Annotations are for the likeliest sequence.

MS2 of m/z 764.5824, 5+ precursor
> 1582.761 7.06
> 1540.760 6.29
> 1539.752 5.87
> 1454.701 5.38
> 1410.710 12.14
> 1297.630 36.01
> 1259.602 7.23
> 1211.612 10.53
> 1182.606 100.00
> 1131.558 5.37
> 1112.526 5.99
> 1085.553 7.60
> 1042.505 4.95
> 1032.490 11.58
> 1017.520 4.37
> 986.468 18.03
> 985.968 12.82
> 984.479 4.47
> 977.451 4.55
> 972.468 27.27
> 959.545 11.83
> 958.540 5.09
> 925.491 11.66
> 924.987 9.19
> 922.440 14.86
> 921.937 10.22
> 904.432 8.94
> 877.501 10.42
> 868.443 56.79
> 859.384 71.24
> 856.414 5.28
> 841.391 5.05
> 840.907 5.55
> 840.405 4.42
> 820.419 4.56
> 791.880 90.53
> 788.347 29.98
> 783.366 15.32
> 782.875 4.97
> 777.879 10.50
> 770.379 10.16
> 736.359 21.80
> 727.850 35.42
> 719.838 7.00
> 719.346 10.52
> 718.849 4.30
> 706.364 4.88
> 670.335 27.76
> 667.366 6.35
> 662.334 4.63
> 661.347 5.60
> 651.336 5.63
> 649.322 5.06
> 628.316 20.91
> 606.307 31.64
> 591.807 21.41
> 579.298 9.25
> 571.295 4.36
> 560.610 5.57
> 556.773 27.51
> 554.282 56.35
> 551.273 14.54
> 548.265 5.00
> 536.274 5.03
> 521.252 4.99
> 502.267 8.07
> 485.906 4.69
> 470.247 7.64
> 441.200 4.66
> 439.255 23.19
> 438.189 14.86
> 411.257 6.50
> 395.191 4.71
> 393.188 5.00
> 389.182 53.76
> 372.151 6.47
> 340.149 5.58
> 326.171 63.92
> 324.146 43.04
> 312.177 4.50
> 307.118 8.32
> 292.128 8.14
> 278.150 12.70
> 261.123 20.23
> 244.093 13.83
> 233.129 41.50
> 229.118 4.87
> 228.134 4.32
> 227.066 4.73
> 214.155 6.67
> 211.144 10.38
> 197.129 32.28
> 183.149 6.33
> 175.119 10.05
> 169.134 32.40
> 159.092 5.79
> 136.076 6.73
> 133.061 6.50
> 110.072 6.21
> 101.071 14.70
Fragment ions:
ion	m/z
y1	175.119
y2	312.177
y4	470.247
y5	571.295
y6	628.316
y7	788.347
y8	859.384
y9	972.468
y10	1085.553
y11	1182.606
y11^2	591.807
y12	1297.630
y12^2	649.322
y13	1410.710
y14	1539.752
y14^2	770.379
y16^2	868.443
y16^3	579.298
y17^2	924.987
b2	324.146
b3	438.189
b4	551.273
b7	856.414
b8	984.479
b9^2	521.252
b10^2	556.773
b11	1211.612
b11^2	606.307
b12^2	670.335
b13	1454.701
b13^2	727.850
b14	1582.761
b14^2	791.880
b15^2	840.405
b15^3	560.610
b16^2	921.937
b17^2	985.968
b18^2	1042.505
b10-NH3^2	548.265
b13-H2O^2	718.849
b14-H2O^2	782.875
b14-NH3^2	783.366
b17-NH3^2	977.451
b20-H2O^2	1131.558
internal PV-CO	169.134
internal LP-CO	183.149
internal PV	197.129
internal LP	211.144
internal NL	228.134
internal VE	229.118
internal PY-CO	233.129
internal QD	244.093
internal PY	261.123
internal YQ	292.128
internal PVE	326.171
internal QDQ	372.151
internal QPY	389.182
internal LPVE	439.255
internal PYQL	502.267
internal PVEID	554.282
internal PVEIDP	651.336
imm(Q)	101.071
imm(H)	110.072
imm(Y)	136.076
imm(W)	159.092
b15^2 M+1	840.907
b16^2 M+1	922.440
y17^2 M+1	925.491
b17^2 M+1	986.468
y14 M+1	1540.760
Best hit: WHNLPAHQGAVQDQPYQLPVEIDPLIAC(cam)GTGTHR [99%]
Modifications: carbamidomethylation on C28
Elemental formula: C169H256N50O50S
Theoretical neutral mass: 3817.8747 Da
Mass error: +0.2 ppm
Explained intensity: 86%
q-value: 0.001
Protein match: Lipopolysaccharide-responsive and beige-like anchor protein (Lrba, Q9ESE1)
Protein positions: 2543-2576
Protein's organism: Mus musculus

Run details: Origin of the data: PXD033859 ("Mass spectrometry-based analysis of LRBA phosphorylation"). Origin (species): Mus musculus. The digest was prepared with trypsin. The instrument in this experiment was Orbitrap Fusion Lumos.